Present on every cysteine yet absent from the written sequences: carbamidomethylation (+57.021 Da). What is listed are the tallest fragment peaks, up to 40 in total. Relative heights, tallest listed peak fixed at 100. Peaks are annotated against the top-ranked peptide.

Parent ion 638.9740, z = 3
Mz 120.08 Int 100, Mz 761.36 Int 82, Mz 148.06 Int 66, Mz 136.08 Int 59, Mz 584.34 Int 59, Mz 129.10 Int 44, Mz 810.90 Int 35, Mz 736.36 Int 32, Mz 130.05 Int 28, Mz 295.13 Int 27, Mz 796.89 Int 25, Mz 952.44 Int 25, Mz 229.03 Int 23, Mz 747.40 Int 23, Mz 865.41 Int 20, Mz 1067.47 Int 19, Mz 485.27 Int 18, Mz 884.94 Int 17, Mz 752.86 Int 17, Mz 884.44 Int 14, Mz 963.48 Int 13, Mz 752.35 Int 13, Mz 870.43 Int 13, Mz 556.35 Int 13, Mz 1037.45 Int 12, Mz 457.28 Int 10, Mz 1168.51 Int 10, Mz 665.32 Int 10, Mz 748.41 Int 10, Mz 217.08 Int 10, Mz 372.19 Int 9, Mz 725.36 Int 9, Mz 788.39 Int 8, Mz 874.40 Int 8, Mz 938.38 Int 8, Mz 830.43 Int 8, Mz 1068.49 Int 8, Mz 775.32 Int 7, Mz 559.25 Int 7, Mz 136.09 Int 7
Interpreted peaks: y1 +E 148.06 | y2 +F 295.13 | y5 +RDV 665.32 | y6 +A 736.36 | y7 +E 865.41 | y8 +S 952.44 | y9 +D 1067.47 | y10 +T 1168.51 | b4 372.19 | b5 +L 485.27 | b6 +V 584.34 | b7 +Y 747.40 | b9 +TD 963.48 | b14++ 761.36 | b15++ +V 810.90 | y1-H2O 130.05 | b8-H2O 830.43 | b14-H2O++ 752.35 | a5 457.28 | a6 556.35 | internal-TD 217.08 | imm F 120.08 | imm Y 136.08 | b14-H2O++ iso1 752.86
Leading candidate: KGGELVYTDSEARDVFE 99%
Molecular formula: C83H127N21O31 | Calculated monoisotopic mass: 1913.9007 Da | Backbone bonds with an ion: 12 of 16 | Protein's organism: Homo sapiens | Observed mass: 1913.900 Da

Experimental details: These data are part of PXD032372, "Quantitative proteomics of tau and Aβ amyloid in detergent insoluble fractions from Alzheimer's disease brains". Biological source: Homo sapiens. The sample: material: frontal cortex; clinical group: Alzheimer's disease. Peptides were produced with Lys-N as the protease. Instrument: Orbitrap Eclipse (fragmentation by HCD).